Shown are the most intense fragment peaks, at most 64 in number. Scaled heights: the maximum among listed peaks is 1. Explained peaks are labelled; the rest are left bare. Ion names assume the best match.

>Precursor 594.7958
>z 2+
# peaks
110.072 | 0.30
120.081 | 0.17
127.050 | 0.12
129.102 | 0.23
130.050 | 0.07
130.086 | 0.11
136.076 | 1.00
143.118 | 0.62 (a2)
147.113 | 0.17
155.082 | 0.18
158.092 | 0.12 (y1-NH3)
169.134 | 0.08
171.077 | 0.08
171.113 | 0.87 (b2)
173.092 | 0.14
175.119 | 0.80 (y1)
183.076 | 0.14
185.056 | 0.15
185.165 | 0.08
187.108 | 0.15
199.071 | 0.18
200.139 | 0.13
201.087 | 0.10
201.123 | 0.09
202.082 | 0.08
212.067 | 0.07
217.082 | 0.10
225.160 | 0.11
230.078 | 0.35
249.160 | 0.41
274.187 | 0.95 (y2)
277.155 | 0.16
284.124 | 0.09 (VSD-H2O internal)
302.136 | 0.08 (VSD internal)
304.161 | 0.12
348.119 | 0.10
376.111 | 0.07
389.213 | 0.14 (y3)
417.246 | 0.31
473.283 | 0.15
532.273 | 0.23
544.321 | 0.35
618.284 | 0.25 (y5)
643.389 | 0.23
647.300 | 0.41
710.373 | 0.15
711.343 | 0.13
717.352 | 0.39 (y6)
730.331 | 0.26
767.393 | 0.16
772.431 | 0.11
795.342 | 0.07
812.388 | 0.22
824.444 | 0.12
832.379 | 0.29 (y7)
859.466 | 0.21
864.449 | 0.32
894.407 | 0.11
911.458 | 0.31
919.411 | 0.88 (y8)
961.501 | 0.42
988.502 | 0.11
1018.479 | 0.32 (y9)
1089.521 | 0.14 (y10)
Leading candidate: VAVSDVNDDVR, high
Matched intensity: 38%
Cleavages seen: 9 of 10
Protein: 26S proteasome non-ATPase regulatory subunit 1 (LOC118267453, A0A2H1W0Q6)
Position in protein: 608-618
Organism: Spodoptera frugiperda
Specificity: one end was not made by the enzyme
Stretches of unproven order: N7-D8

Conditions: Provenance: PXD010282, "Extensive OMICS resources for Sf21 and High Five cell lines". The study's record names Spodoptera frugiperda and Trichoplusia ni. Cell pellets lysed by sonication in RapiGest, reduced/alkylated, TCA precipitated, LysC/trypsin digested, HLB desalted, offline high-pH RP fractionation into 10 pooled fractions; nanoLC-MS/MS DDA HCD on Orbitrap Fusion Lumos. Experimental condition: strain: Sf21; material: cells; extract: tryptic peptides, high pH reversed-phase prefractionated; method: MaxQuant Andromeda peak list, HCD FTMS. The proteins had been digested by trypsin. Peaks come from MaxQuant's processed lists, in which most multiply charged fragments are given as 1+.